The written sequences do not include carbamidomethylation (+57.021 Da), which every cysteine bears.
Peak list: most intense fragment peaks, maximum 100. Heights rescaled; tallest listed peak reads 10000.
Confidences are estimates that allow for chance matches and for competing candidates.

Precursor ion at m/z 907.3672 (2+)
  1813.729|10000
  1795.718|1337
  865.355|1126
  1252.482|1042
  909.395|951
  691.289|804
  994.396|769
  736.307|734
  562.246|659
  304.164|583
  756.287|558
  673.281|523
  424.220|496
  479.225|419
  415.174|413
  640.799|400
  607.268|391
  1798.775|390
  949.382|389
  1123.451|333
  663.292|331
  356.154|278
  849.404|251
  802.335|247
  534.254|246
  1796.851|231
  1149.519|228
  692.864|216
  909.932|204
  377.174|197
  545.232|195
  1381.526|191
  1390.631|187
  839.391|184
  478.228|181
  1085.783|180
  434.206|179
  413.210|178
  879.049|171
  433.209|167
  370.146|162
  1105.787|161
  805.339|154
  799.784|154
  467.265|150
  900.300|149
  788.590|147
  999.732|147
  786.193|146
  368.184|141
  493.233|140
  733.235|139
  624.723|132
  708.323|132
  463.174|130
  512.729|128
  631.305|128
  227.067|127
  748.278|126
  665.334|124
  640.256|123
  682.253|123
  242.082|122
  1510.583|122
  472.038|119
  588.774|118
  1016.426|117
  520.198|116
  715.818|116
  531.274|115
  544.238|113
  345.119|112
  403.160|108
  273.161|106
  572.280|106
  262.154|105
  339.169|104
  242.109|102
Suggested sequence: FGVEEEEEEEETDSR
Chance of being right: 99%
Also possible: none
Formula: C73H108N18O36; Precursor mass error: +1.4 ppm; Bonds covered: 11 of 14; Neutral mass: 1812.720 Da; Residues whose order the peaks leave open: F1-V3, S14-R15
Explained peaks:
- 262.154: y2
- 304.164: b3
- 377.174: y3
- 433.209: b4
- 478.228: y4
- 534.254: a5
- 544.238: b5-18
- 562.246: b5
- 607.268: y5
- 673.281: b6-18
- 682.253: y11-18^2+
- 691.289: b6
- 736.307: y6
- 802.335: b7-18
- 865.355: y7
- 949.382: b8
- 994.396: y8
- 1123.451: y9
- 1252.482: y10
- 1381.526: y11
- 1510.583: y12
- 1813.729: parent

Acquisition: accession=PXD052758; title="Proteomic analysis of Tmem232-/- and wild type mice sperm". Organism: Mus musculus. The digestion used trypsin. Acquired on timsTOF Pro. These are deconvoluted peaks, so an ion of higher charge, the precursor included, can appear at its 1+ m/z.